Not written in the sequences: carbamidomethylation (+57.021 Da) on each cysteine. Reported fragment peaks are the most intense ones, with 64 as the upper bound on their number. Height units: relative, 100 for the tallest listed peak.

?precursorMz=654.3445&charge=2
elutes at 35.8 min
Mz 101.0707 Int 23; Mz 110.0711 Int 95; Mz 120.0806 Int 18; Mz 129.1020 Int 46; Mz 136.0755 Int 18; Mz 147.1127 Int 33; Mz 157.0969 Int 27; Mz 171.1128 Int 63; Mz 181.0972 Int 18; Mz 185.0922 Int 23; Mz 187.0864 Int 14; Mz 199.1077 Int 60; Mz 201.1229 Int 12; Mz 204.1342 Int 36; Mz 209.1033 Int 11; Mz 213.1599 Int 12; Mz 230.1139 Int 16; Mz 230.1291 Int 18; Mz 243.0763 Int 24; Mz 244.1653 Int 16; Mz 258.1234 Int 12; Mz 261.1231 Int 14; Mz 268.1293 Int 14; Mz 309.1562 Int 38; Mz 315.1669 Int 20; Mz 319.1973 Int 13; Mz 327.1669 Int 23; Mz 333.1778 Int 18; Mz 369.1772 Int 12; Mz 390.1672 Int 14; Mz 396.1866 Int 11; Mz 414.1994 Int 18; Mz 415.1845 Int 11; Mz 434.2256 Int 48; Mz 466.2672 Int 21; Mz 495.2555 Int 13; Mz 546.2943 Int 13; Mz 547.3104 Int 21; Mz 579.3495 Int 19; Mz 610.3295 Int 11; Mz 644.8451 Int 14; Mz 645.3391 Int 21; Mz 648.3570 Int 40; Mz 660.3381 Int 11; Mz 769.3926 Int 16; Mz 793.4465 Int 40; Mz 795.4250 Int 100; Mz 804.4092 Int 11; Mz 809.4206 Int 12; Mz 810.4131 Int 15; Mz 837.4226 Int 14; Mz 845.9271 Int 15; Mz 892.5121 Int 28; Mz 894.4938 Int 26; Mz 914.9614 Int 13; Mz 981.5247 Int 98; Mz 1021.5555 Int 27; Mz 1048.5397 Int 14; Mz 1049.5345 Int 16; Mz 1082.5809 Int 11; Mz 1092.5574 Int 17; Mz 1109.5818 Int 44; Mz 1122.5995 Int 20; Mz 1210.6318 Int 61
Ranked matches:
- PTQSVFTLTEGK - firm
Modifications: none | Theoretical neutral mass: 1306.6769 Da | Error: -1.9 ppm | Matched intensity: 59% | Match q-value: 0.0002 | Observed mass: 1306.674 Da | Residues whose order the peaks leave open: none
Peaks accounted for:
y7	795.4250
y9	981.5247
a2	171.1128
y11	1210.6318
b2	199.1077
y4	434.2256
y1-H2O	129.1020
y10	1109.5818
y6	648.3570
b3-H2O	309.1562
y2	204.1342
y1	147.1127
y8	894.4938
imm. Q	101.0707
b3	327.1669
precursor-H2O²⁺	645.3391
y5	547.3104
y3-H2O	315.1669
b4	414.1994
imm. F	120.0806
b2-H2O	181.0972
y3	333.1778
y10-NH3	1092.5574
int(TQ)	230.1139
b5-H2O	495.2555
y10-H2O²⁺	546.2943
b4-H2O	396.1866
b6	660.3381

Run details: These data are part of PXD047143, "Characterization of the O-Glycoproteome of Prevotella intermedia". Sample: Prevotella intermedia ATCC 25611 = DSM 20706. Recorded for this sample: strain: ATCC 25611. Protein digestion was performed with trypsin. The instrument used was Orbitrap Fusion Lumos.